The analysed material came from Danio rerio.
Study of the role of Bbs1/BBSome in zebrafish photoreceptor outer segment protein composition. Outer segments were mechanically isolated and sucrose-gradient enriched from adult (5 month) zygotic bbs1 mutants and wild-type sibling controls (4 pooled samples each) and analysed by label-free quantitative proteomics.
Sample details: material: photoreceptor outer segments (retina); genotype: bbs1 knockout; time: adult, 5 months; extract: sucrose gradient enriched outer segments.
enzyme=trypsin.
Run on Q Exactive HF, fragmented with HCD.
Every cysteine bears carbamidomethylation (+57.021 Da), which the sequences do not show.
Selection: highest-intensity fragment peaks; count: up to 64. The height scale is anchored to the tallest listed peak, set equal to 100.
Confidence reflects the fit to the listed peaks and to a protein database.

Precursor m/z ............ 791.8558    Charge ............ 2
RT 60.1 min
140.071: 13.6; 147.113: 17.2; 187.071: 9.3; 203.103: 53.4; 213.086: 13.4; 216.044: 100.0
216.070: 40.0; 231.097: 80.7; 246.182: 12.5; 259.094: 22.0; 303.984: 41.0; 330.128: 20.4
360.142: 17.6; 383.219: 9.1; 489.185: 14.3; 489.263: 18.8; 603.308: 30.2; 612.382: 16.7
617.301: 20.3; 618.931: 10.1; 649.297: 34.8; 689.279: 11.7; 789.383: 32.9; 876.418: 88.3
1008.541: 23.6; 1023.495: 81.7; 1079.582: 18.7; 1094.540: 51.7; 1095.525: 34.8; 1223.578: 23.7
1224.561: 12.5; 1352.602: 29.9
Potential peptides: {"TEEEAFSWNNEVK": "very high"}
Modifications: none
Theoretical neutral mass: 1581.6947 Da
Intensity explained: 62%
Bond coverage: 10 of 12
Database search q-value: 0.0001
Measured neutral mass: 1581.697 Da
Residues whose order the peaks leave open: T1-E2, N10-E11
What each peak is:
mz,ion
147.113,y1
203.103,a2
213.086,b2-H2O
231.097,b2
246.182,y2
259.094,internal-EE
330.128,internal-EEA
360.142,b3
489.185,b4
489.263,y4
603.308,y5
689.279,b6-H2O
789.383,y6
876.418,y7
1023.495,y8
1094.540,y9
1223.578,y10
1352.602,y11